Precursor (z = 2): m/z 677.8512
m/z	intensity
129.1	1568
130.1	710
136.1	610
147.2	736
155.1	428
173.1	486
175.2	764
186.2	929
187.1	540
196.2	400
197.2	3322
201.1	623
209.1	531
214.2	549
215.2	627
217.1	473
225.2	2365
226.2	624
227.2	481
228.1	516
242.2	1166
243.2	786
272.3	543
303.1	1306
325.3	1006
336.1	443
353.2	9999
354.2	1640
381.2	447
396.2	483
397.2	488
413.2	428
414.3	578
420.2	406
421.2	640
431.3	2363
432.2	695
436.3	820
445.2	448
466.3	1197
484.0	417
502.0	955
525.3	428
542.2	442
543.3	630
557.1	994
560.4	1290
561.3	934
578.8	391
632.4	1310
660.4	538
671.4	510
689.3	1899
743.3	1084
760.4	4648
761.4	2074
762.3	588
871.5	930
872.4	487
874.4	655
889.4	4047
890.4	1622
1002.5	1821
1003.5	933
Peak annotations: 129.1 (y(1)-H2O), 147.2 (y(1)), 197.2 (a(2)), 225.2 (b(2)), 303.1 (y(2)), 325.3 (a(3)), 336.1 (b(3)-NH3), 353.2 (b(3)), 354.2 (b(3) iso1), 413.2 (y(3)-H2O), 414.3 (y(3)-NH3), 431.3 (y(3)), 432.2 (y(3) iso1), 436.3 (y(7)-H2O++), 445.2 (y(7)++), 466.3 (b(4)), 502.0 (y(8)++), 542.2 (y(4)-H2O), 543.3 (y(4)-NH3), 560.4 (y(4)), 671.4 (y(5)-H2O), 689.3 (y(5)), 743.3 (y(6)-NH3), 760.4 (y(6)), 761.4 (y(6) iso1), 871.5 (y(7)-H2O), 889.4 (y(7)), 890.4 (y(7) iso1), 1002.5 (y(8)), 1003.5 (y(8) iso1)
Suggested sequence: [Ammonia-loss]-QLQLEAEEQRK
How sure: 0.99
Modifications: ammonia loss on the N-terminus; Molecular formula: C57H95N17O21; Precursor error: -0.7 ppm; Explained intensity: 71%; Bonds covered: 9 of 10; Order taken from the database: Q1-L2

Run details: Source species: Mus musculus. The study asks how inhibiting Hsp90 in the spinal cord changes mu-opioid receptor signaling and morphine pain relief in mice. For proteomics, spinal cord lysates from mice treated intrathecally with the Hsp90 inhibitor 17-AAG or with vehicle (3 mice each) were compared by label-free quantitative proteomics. The sample: material: spinal cord lysate; extract: SDS-PAGE gel slice, in-gel trypsin digest. Analysis was carried out on Orbitrap Fusion Lumos. Fragment m/z values are accurate only to about 0.5.